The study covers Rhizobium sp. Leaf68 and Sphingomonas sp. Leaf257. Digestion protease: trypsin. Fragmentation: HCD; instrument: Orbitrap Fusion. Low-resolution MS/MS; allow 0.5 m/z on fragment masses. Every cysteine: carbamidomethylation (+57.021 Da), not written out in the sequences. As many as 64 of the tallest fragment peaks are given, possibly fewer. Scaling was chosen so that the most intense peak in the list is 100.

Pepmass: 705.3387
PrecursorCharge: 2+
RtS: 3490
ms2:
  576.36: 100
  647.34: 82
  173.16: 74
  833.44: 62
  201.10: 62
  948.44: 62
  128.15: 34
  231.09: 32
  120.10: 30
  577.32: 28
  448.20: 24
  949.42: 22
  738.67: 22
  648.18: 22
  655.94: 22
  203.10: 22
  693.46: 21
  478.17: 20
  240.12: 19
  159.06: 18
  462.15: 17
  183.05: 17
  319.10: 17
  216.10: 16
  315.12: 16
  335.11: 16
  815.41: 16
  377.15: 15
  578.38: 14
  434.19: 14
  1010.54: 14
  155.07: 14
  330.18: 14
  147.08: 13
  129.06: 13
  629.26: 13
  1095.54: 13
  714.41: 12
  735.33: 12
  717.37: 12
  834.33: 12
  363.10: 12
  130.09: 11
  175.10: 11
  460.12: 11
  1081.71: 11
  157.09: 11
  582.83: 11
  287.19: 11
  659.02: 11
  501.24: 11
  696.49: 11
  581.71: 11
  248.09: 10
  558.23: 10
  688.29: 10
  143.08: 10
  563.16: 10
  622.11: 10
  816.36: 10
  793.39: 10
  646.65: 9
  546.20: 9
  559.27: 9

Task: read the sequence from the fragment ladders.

Converting the precursor at m/z 705.3387 (2+) to neutral mass gives 1408.663 Da.

Start at 19.018 (water plus a proton) and follow the y series from the C-terminus:
y1 147.08: +128.06 = K/Q
y2 248.09: +101.01 = T
y3 319.10: +71.01 = A
y4 448.20: +129.10 = E
y 576.36: +128.16 = a mass that would fit K/Q, or A + G
y 647.34: +70.98 = A
y 833.44: +186.10 = W
y 948.44: +115.00 = D
y 1095.54: +147.10 = F
Mass difference, last y ion to MH+: 314.13 = a mass that would fit K/Q + W

b fragments, read from the N-terminus, starting with one proton (1.007):
b2 201.10: +200.09 = a mass that would fit A + E, or L/I + S, or T + V
b 315.12: +114.02 = maybe N, or G + G
b 462.15: +147.03 = F

Together the steps give [200.09 Da][114.02 Da]FDWA[128.16 Da]EAT(K/Q), with each open stretch written as its mass.

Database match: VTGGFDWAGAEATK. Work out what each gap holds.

200.09 = VT (calculated 200.116)
114.02 = GG (calculated 114.043)
128.16 = GA (calculated 128.059)
Its calculated mass is 1408.662 Da, and the precursor gives 1408.663.

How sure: near certain, 99%
Fragment annotation: {"imm. F": 120.10, "y1": 147.08, "imm. W": 159.06, "a2": 173.16, "b2-H2O": 183.05, "b2": 201.10, "y2-NH3": 231.09, "b3-H2O": 240.12, "y2": 248.09, "a4": 287.19, "b4": 315.12, "y3": 319.10, "a5": 434.19, "y4": 448.20, "b5": 462.15, "y5-H2O": 501.24, "y6-H2O": 558.23, "y6": 576.36, "y7": 647.34, "y7 M+1": 648.18, "y13++": 655.94, "p-H2O++": 696.49, "a7": 735.33, "y8-H2O": 815.41, "y8": 833.44, "y9": 948.44, "y9 M+1": 949.42, "y10": 1095.54}